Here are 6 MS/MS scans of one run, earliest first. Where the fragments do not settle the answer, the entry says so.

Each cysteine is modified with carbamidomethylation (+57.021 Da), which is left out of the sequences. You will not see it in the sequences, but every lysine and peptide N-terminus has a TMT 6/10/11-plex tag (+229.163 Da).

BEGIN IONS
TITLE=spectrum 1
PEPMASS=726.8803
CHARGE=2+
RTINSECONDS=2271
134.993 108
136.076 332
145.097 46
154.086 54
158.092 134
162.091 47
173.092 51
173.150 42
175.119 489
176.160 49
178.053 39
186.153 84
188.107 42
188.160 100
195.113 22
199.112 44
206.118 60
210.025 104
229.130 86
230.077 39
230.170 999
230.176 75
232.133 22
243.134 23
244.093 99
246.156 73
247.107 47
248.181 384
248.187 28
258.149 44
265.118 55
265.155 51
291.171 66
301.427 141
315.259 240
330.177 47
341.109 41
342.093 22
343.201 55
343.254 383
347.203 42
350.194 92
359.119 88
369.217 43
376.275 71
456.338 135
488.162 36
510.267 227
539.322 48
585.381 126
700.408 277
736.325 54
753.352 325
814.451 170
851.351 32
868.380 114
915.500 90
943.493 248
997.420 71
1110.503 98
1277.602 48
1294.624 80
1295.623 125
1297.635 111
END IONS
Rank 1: LIEDNEYTAR
Certainty: 0.60
Could also be: IIEDNEYTAR (0.40)
These differ only by I and L, which have the same mass.
What each peak is for the first candidate: 136.076 -> imm Y; 145.097 -> internal TA-CO; 158.092 -> y1-NH3; 173.092 -> internal TA; 175.119 -> y1; 229.130 -> y2-NH3; 230.077 -> internal DN; 230.170 -> whole tag; 243.134 -> internal IE; 244.093 -> internal NE; 246.156 -> y2; 247.107 -> internal YT-H2O; 265.118 -> internal YT; 315.259 -> a1; 330.177 -> y3-NH3; 341.109 -> internal EDN-H2O; 343.254 -> b1; 347.203 -> y3; 359.119 -> internal EDN; 456.338 -> b2; 488.162 -> internal EDNE; 510.267 -> y4; 585.381 -> b3; 700.408 -> b4; 736.325 -> y6-NH3; 753.352 -> y6; 814.451 -> b5; 851.351 -> y7-NH3; 868.380 -> y7; 915.500 -> a6; 943.493 -> b6; 997.420 -> y8; 1110.503 -> y9

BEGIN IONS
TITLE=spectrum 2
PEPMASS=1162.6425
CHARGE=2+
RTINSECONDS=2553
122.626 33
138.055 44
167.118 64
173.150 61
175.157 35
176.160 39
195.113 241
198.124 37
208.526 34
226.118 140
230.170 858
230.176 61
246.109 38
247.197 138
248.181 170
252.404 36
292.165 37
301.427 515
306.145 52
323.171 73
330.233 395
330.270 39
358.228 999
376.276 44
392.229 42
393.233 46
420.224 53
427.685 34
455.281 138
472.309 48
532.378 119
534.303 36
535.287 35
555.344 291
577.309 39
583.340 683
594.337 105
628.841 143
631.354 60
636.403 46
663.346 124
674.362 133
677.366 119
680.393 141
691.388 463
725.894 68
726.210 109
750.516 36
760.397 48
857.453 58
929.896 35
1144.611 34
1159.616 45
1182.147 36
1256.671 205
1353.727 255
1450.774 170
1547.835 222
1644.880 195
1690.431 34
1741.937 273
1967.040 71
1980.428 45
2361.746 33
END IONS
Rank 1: QPQPPPPPPPATAQPPPGAPR
Certainty: 0.99
Could also be: none
Modifications: only the fixed ones; Molecular formula: C104[13C]4H167N28[15N]O28
What each peak is: 167.118 -> internal PP-CO; 195.113 -> internal PP; 198.124 -> internal PQ-CO; 226.118 -> internal PQ; 230.170 -> whole tag; 292.165 -> internal PPP; 323.171 -> internal PQP; 330.233 -> a1; 358.228 -> b1; 420.224 -> internal PQPP; 455.281 -> b2; 535.287 -> internal PPPATA; 555.344 -> a3; 577.309 -> y6-NH3; 583.340 -> b3; 594.337 -> y6; 628.841 -> y13++; 674.362 -> y7-NH3; 677.366 -> y14++; 680.393 -> b4; 691.388 -> y7; 725.894 -> y15++; 1159.616 -> y12; 1256.671 -> y13; 1353.727 -> y14; 1450.774 -> y15; 1547.835 -> y16; 1644.880 -> y17; 1741.937 -> y18; 1967.040 -> y20

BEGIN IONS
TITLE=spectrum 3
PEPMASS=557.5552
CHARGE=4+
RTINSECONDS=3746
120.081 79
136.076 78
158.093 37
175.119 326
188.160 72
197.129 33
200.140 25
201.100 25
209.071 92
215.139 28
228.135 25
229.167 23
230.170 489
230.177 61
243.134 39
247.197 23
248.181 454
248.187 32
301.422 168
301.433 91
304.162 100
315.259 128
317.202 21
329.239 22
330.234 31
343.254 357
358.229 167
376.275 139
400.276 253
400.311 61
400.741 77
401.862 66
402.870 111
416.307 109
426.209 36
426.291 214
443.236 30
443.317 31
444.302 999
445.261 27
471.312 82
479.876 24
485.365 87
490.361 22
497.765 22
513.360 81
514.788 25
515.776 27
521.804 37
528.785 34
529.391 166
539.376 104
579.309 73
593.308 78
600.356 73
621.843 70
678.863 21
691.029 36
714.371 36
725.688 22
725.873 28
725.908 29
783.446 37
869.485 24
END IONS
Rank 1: QLERDNAELENLIRER
Certainty: 0.99
Could also be: none
Modifications: only the fixed ones; Molecular formula: C90[13C]4H160N29[15N]O32
What each peak is: 158.093 -> y1-NH3; 175.119 -> y1; 230.170 -> whole tag; 304.162 -> y2; 330.234 -> a1; 358.229 -> b1; 400.741 -> y6++; 443.236 -> y3-NH3; 443.317 -> a2; 471.312 -> b2; 521.804 -> y8++; 528.785 -> b7++; 593.308 -> b8++; 600.356 -> b3; 621.843 -> y10++; 678.863 -> y11++; 714.371 -> b10++; 783.446 -> y6-NH3

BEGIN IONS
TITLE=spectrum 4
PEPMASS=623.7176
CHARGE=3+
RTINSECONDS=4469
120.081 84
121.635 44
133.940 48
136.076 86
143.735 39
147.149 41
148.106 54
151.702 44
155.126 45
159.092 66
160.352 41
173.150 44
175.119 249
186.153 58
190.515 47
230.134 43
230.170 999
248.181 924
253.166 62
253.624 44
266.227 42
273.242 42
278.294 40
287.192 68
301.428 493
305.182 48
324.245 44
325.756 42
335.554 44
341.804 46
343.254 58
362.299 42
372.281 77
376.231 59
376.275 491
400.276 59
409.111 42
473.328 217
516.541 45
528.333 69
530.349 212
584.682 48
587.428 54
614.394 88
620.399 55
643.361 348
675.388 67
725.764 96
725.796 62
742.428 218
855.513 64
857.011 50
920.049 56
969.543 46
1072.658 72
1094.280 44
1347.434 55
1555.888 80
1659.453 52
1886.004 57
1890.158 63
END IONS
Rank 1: GLQDVLRTNLGPK
Certainty: 0.99
Could also be: none
Modifications: only the fixed ones; Molecular formula: C77[13C]8H147N21[15N]2O23
What each peak is: 230.170 -> whole tag; 287.192 -> b1; 372.281 -> a2; 376.275 -> y1; 400.276 -> b2; 473.328 -> y2; 528.333 -> b3; 530.349 -> y3; 643.361 -> b4; 742.428 -> b5; 855.513 -> b6

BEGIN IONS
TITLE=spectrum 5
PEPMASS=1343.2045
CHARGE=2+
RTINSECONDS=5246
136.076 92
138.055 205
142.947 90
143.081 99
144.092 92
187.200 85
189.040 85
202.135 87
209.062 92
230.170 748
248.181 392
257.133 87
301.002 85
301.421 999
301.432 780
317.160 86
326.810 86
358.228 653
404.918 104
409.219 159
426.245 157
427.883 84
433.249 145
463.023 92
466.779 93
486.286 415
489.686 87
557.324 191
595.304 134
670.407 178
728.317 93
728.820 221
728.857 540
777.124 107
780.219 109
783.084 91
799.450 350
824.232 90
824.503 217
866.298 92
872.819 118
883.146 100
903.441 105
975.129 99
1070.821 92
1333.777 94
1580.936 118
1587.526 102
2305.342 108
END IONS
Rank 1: QQAIELTQEEPYSDIIATPGPR
Certainty: 0.90
Could also be: none
Modifications: only the fixed ones; Molecular formula: C115[13C]4H190N29[15N]O40
What each peak is: 136.076 -> imm Y; 230.170 -> whole tag; 358.228 -> b1; 409.219 -> y4-NH3; 426.245 -> y4; 486.286 -> b2; 557.324 -> b3; 670.407 -> b4; 799.450 -> b5; 824.503 -> y8

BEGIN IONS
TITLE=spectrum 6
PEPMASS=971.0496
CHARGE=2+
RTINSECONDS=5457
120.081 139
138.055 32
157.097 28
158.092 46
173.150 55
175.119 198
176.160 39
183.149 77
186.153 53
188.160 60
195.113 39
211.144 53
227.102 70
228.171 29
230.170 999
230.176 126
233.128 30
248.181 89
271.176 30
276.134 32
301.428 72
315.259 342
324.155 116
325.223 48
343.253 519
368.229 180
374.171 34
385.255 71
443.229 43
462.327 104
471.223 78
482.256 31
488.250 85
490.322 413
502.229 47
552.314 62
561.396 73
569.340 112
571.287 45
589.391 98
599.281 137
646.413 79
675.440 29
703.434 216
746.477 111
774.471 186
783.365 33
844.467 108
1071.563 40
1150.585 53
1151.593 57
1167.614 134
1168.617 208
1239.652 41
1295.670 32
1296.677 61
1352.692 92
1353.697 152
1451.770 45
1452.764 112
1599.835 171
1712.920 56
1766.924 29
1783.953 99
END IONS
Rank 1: LFVGGAPPEFQPSPLR
Certainty: 0.99
Could also be: none
Modifications: only the fixed ones; Molecular formula: C89[13C]4H142N21[15N]O23
What each peak is: 120.081 -> imm F; 157.097 -> internal VG; 158.092 -> y1-NH3; 175.119 -> y1; 183.149 -> internal PL-CO; 195.113 -> internal PP; 211.144 -> internal PL; 227.102 -> internal PE; 230.170 -> whole tag; 271.176 -> y2-NH3; 276.134 -> internal FQ; 315.259 -> a1; 324.155 -> internal PPE; 343.253 -> b1; 368.229 -> y3-NH3; 374.171 -> internal PEF; 385.255 -> y3; 462.327 -> a2; 471.223 -> internal PPEF; 490.322 -> b2; 502.229 -> internal PEFQ; 552.314 -> y5-NH3; 561.396 -> a3; 569.340 -> y5; 589.391 -> b3; 599.281 -> internal PPEFQ; 646.413 -> b4; 675.440 -> a5; 703.434 -> b5; 746.477 -> a6; 774.471 -> b6; 844.467 -> y7; 1150.585 -> y10-NH3; 1151.593 -> y10-NH3 isotope; 1167.614 -> y10; 1295.670 -> y12; 1352.692 -> y13; 1353.697 -> y13 isotope; 1451.770 -> y14; 1452.764 -> b12-NH3

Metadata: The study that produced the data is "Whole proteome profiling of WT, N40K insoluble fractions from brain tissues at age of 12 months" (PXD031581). The sample derives from Mus musculus. Hippocampus extracted with RIPA; insoluble pellet in 8 M urea/2% SDS, in-gel digestion, TMT labeling, basic pH RP-HPLC into 80 fractions, 2.5 h C18 nanoLC gradient, Q Exactive HF data-dependent MS/MS. Recorded for this sample: run type: fraction series; material: hippocampus; time: 12 months of age; extract: RIPA-insoluble fraction (8 M urea, 2% SDS); tmt mix: wild type and N40K transgenic; fraction: 30. Cleavage enzyme: trypsin. Note that the data were acquired on Q Exactive HF with HCD fragmentation.